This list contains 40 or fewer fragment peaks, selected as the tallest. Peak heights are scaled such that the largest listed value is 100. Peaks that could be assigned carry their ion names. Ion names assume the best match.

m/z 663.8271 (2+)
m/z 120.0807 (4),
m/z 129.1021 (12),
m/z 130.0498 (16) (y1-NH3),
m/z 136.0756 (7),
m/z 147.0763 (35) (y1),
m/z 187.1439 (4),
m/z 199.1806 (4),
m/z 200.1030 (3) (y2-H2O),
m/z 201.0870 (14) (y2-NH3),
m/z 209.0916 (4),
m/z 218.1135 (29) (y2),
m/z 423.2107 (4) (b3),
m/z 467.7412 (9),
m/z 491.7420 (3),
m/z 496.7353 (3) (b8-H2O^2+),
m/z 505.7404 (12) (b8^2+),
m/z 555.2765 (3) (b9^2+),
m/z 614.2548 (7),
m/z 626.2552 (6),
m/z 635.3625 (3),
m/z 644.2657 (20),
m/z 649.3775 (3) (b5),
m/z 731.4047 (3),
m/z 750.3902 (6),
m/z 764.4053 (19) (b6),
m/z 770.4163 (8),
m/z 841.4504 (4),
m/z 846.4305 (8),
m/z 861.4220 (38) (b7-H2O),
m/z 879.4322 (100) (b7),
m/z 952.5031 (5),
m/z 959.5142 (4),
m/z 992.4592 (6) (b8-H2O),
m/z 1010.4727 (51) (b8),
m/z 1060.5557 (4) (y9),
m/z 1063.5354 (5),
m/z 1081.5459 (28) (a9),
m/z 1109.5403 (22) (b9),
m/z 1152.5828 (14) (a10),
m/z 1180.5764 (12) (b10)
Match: EHRLIDDMVAQ
Estimated confidence: 0.99
Other contenders: none
Modifications: none
Formula: C55H91N17O19S
Mass error: -0.1 ppm
Bonds covered: 8 of 10
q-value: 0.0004
Protein: Isocitrate dehydrogenase [NADP] (idh-1, H9G2T4)
Species: Caenorhabditis elegans
Measured neutral mass: 1325.640 Da
Peptide ends: one end was not made by the enzyme

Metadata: Origin (species): Caenorhabditis elegans. Sample conditions: strain: syp-4::ha(ie29); gfp::cosa-1(meIs8); genotype: HA-tagged SYP-4, GFP-tagged COSA-1; material: meiotic nuclei from germline; time: young adult (48 hours after L1); medium: peptone-enriched nematode growth medium with E. coli OP50; treatment: bait: anti-HA antibody (SYP-4::HA); extract: anti-HA immunoprecipitation, in-gel digestion. The peptides result from digestion with chymotrypsin.